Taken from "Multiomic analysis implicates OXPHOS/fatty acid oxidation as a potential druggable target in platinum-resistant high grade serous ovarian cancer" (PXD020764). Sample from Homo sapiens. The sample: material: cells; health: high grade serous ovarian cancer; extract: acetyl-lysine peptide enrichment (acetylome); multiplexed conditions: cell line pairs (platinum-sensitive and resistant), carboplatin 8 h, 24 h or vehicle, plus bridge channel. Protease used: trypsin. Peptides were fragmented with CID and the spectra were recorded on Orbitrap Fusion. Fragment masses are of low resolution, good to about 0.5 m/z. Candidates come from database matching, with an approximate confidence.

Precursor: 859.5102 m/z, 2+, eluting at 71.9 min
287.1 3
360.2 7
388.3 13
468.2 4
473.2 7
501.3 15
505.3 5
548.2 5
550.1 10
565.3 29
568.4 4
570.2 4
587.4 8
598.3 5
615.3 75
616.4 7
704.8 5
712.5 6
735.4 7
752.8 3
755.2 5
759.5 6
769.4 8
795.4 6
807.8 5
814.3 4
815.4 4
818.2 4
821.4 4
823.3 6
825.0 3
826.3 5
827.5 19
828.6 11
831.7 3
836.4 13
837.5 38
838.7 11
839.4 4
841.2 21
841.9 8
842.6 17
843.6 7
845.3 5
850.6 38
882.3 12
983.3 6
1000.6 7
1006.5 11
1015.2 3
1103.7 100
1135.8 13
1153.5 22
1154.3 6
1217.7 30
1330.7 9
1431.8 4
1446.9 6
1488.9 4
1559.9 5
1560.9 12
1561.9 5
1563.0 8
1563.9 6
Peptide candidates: {"[+229.1629]-GTLNPGLTK[+42.0106]PPVPR": "99%"}
PTMs: a TMT 6/10/11-plex tag on the N-terminus and acetylation on K9; Intensity explained: 60%; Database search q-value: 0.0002; From protein: Mastermind-like protein 1 (MAML1, Q92585); Position in protein: 814-827; Stretches of unproven order: P11-V12, P13-R14
Assignments: 1103.7 y10, 615.3 b4, 850.6 precursor-H2O^2+, 1217.7 y11, 565.3 y5, 1153.5 b9, 501.3 b3, 388.3 b2, 836.4 y7, 882.3 b7, 1006.5 y9, 1330.7 y12, 769.4 b6, 587.4 a4, 735.4 y6, 473.2 a3, 360.2 a2, 616.4 b4 M+1, 712.5 b5, 1446.9 b12, 548.2 y5-NH3, 598.3 b4-NH3, 468.2 y4, 1431.8 y13, 287.1 b1